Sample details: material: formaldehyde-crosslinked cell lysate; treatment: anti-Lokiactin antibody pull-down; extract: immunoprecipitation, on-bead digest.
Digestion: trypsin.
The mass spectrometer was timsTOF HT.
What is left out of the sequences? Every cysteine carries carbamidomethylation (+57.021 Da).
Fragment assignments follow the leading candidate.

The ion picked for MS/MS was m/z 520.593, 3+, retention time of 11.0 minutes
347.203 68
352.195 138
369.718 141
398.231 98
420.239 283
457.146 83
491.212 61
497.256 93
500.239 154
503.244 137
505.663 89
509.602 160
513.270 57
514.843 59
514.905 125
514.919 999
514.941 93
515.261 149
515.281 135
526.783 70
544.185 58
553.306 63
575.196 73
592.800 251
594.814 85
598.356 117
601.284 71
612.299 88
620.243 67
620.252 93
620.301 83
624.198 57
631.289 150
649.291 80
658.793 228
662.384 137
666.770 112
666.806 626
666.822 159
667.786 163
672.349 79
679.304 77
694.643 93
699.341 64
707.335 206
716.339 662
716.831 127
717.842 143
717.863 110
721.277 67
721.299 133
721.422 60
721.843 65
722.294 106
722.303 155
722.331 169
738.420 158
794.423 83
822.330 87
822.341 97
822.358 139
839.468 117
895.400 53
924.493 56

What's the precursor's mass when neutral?
1558.757 Da [(m/z − 1.00728) × 3].

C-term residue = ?
K (lysine).

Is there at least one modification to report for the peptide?
No.

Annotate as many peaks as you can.
369.718  b7^2
420.239  b8^2
491.212  y4
500.239  int PATTE
514.919  prec-NH3^3
553.306  b5-NH3
592.800  b11^2
620.252  y5
666.806  y12^2
707.335  b13^2
716.339  y13^2
721.299  y6
738.420  b7
822.341  y7
839.468  b8

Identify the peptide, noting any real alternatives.
KVGREPATTEDNDK
P(correct): 0.99

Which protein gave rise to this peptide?
Gelsolin-like domain-containing protein (NEF87_004609, A0ABY6HXS0), residues 94 to 107.

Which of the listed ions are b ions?
b7, b8, b11 and b13.

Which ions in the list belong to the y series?
y4, y5, y6, y7, y12 and y13.

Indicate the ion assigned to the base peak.
You are looking at prec-NH3^3 at m/z 514.919, which corresponds to the whole peptide after loss of ammonia.